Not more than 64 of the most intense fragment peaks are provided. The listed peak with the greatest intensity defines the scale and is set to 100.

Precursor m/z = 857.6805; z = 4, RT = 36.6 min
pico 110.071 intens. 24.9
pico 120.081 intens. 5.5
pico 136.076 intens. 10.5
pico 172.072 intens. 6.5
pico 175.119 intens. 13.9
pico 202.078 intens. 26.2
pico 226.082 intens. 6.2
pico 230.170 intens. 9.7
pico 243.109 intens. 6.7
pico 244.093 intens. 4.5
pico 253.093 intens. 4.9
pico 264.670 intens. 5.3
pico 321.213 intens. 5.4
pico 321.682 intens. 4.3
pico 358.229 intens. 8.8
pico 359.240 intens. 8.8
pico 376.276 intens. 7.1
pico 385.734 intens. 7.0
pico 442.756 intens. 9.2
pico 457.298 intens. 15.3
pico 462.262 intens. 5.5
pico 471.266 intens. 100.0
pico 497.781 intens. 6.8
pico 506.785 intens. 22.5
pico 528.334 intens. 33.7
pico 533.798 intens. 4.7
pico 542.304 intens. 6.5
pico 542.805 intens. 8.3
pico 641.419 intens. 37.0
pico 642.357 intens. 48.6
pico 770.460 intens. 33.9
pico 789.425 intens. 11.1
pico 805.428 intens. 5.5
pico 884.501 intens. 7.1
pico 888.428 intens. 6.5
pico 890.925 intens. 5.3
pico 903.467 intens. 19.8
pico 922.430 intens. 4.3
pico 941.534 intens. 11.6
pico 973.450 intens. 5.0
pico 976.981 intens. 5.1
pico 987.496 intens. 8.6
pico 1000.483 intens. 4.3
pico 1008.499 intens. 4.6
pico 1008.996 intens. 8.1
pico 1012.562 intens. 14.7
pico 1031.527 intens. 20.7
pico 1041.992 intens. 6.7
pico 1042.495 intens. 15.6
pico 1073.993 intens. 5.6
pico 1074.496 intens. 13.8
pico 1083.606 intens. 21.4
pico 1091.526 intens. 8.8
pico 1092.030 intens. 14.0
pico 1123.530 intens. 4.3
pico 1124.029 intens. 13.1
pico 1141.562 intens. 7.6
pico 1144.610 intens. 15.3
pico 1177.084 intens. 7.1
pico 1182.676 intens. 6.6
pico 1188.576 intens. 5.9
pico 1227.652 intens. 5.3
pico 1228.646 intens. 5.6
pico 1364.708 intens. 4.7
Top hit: [TMT6plex]-QVALENGAAVVMATHDYHM[Oxidation]IQNFPGEAIR, 0.70; else [TMT6plex]-QVALENGAAVVM[Oxidation]ATHDYHMIQNFPGEAIR, 0.25
Too few site-determining ions to place the modification firmly.
Precursor neutral mass: 3426.693 Da
Marked peaks (best match):
* 175.119 = y(1)
* 359.240 = y(3)
* 642.357 = y(6)
* 321.682 = y(6)^2+
* 789.425 = y(7)
* 903.467 = y(8)
* 1031.527 = y(9)
* 1144.610 = y(10)
* 922.430 = y(15)^2+
* 1073.993 = y(18)^2+
* 1123.530 = y(19)^2+
* 358.229 = b(1)
* 457.298 = b(2)
* 528.334 = b(3)
* 641.419 = b(4)
* 770.460 = b(5)
* 884.501 = b(6)
* 941.534 = b(7)
* 1012.562 = b(8)
* 1083.606 = b(9)
* 1182.676 = b(10)
* 1227.652 = y(11)-CH4SO
* 1364.708 = y(12)-CH4SO
* 1041.992 = y(18)-CH4SO^2+
* 1091.526 = y(19)-CH4SO^2+
* 172.072 = internal NG
* 226.082 = internal EN-H2O
* 243.109 = internal QN
* 244.093 = internal EN
* 253.093 = internal HD
* 110.071 = imm. H
* 120.081 = imm. F
* 136.076 = imm. Y
* 230.170 = intact tag
* 1042.495 = y(18)-CH4SO^2+ 13C
* 1074.496 = y(18)^2+ 13C
* 1092.030 = y(19)-CH4SO^2+ 13C
* 1228.646 = y(11)-CH4SO 13C

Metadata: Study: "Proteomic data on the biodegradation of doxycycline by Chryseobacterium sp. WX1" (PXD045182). organism=Chryseobacterium sp. P567. The digest was prepared with trypsin. Precursors were fragmented using HCD; instrument: Orbitrap Exploris 480.